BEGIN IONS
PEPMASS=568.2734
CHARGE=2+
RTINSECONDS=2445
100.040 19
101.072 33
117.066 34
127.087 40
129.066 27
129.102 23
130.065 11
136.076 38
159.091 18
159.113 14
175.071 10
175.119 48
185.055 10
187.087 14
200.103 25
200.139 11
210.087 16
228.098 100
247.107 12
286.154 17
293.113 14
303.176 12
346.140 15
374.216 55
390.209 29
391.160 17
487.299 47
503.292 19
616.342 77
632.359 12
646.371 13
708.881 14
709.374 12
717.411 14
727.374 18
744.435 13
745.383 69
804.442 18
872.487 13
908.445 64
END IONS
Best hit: (fo)-AQYEEIAQR [good]
Theoretical neutral mass: 1134.5306 Da
Precursor error: +1.5 ppm
Explained intensity: 63%
Bond coverage: 8 of 8
Annotated peaks: 175.119 = y1+; 303.176 = y2+; 374.216 = y3+; 487.299 = y4+; 616.342 = y5+; 745.383 = y6+; 908.445 = y7+; 100.040 = b1+; 228.098 = b2+; 391.160 = b3+; 286.154 = y2-NH3+; 727.374 = y6-H2O+; 210.087 = b2-H2O+; 200.103 = a2+; 293.113 = YE internal; 101.072 = imm Q; 136.076 = imm Y

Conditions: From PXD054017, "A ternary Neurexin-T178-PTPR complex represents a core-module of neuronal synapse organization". Species in the dataset: Mus musculus and Rattus norvegicus. Digested with trypsin.